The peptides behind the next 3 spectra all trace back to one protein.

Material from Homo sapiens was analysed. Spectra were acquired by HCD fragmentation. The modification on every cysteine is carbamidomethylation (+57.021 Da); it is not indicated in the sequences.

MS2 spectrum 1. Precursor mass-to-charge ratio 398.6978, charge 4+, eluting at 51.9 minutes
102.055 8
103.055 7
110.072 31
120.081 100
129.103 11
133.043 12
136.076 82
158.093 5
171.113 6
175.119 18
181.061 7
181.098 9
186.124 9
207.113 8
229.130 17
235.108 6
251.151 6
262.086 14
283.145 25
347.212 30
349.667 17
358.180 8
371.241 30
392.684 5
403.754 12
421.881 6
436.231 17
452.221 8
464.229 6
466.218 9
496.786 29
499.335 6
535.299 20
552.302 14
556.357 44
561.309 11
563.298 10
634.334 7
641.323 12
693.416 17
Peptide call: FYCEGELHGKPVR [confident, 99%]
Ions assigned:
102.055,immonium E
110.072,immonium H
120.081,immonium F
133.043,immonium C(cam)
136.076,immonium Y
158.093,y1-NH3
175.119,y1
186.124,y3++
251.151,int. LH
283.145,a2
347.212,y6++
371.241,y3
403.754,y7++
496.786,y9++
499.335,y4
552.302,y10-H2O++
556.357,y5
561.309,y10++
641.323,y11++
693.416,y6

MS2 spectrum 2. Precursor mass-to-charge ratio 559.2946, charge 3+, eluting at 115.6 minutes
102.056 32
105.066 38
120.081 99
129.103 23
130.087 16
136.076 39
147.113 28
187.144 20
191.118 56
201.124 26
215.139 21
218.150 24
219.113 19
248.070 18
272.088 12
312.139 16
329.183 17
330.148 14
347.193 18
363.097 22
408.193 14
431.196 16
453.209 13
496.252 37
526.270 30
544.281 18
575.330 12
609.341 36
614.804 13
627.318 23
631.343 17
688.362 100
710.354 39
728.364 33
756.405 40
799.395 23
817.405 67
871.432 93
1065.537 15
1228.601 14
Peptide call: TPMTLTTLEGGNLEAK [confident, 99%]
Ions assigned:
102.056,immonium E
129.103,y1-H2O
130.087,y1-NH3
147.113,y1
187.144,int. TL-CO
201.124,y2-NH3
215.139,int. TL
218.150,y2
312.139,b3-H2O
329.183,y3-H2O
330.148,b3
347.193,y3
431.196,b4
526.270,b5-H2O
544.281,b5
627.318,b6-H2O
631.343,y6
688.362,y7
728.364,b7-H2O
799.395,y8-H2O
817.405,y8

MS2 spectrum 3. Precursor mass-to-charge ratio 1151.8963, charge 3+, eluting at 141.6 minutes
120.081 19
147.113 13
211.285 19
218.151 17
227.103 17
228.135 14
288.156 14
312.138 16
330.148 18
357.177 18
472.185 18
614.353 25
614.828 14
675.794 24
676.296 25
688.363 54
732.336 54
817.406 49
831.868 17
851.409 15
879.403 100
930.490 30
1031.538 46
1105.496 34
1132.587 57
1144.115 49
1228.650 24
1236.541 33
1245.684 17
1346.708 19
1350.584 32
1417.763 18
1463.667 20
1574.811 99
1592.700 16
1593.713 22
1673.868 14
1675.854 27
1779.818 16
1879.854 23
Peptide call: MTVDREFPEMNLESVTPMTLTTLEGGNLEAK [confident, 99%]
Ions assigned:
120.081,immonium F
147.113,y1
218.151,y2
227.103,int. PE
228.135,int. NL
288.156,int. SVT
312.138,int. TPM-H2O
330.148,int. TPM
357.177,int. NLE
472.185,int. PEMN
614.828,y12-NH3++
675.794,b11++
676.296,b11++ isotope
688.363,y7
732.336,b6
817.406,y8
831.868,b14-NH3++
851.409,a7
879.403,b7
930.490,y9
1031.538,y10
1105.496,b9
1132.587,y11
1228.650,y12-NH3
1236.541,b10
1346.708,y13
1350.584,b11
1463.667,b12
1574.811,y15
1592.700,b13
1593.713,b13 isotope
1675.854,y16
1879.854,b16

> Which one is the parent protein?
Lipocalin-1 (LCN1, P31025).

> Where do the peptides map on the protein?
MTVDREFPEMNLESVTPMTLTTLEGGNLEAK (40-70), TPMTLTTLEGGNLEAK (55-70), FYCEGELHGKPVR (117-129).

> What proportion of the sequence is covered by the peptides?
The covered part amounts to 44 of 176 residues (25%).